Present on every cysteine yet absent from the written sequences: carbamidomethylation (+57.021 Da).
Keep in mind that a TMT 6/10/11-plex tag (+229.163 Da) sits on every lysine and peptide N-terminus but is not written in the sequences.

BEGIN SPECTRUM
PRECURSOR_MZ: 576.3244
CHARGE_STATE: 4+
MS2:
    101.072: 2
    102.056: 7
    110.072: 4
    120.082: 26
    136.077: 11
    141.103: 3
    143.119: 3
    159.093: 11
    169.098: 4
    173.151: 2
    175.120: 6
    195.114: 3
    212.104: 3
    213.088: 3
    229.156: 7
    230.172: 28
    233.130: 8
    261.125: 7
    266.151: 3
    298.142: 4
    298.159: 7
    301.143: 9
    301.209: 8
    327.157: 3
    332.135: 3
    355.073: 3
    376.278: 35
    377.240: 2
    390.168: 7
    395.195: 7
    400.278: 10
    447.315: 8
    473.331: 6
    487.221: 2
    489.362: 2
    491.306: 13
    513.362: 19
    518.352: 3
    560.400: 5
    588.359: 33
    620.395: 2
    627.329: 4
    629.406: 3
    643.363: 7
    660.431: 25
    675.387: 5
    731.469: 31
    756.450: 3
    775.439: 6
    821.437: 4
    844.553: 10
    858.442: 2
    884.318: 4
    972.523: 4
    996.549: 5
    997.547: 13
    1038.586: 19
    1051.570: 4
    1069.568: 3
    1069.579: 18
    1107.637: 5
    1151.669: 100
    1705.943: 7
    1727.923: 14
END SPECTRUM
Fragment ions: y1 (376.278), y3 (588.359), b5 (731.469), whole tag (230.172), immonium F (120.082), b4 (660.431), b3 (513.362), y2 (491.306), immonium Y (136.077), b6 (844.553), b2 (400.278), b1 (301.209), immonium E (102.056), int EPPA (395.195), int PYE (390.168), y4 (675.387), y7 (972.523), int PAE (298.142), y8-H2O (1051.570), y8 (1069.568), int PPA (266.151), y6-NH3 (858.442), int PYEP (487.221)
Best candidate: AVIFALPYEPPAESPDK
Probability: 0.99
Mods: only the fixed ones
Molecular formula: C103[13C]8H170N20[15N]2O30
Precursor error: +1.0 ppm
Cleavages seen: 12 of 16
Protein match: Periplasmic nitrate reductase (napA, P39185)
Taxon: Cupriavidus necator
Precursor neutral mass: 2301.268 Da
Residues whose order the peaks leave open: P7-E9, P11-E13

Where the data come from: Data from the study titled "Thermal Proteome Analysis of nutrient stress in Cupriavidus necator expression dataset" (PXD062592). Sample: Cupriavidus necator H16. Recorded for this sample: strain: H16; material: cells. Enzyme: trypsin. The mass spectrometer used for acquisition was Q Exactive. Fragments with a clear isotope pattern were recalculated as singly charged ions.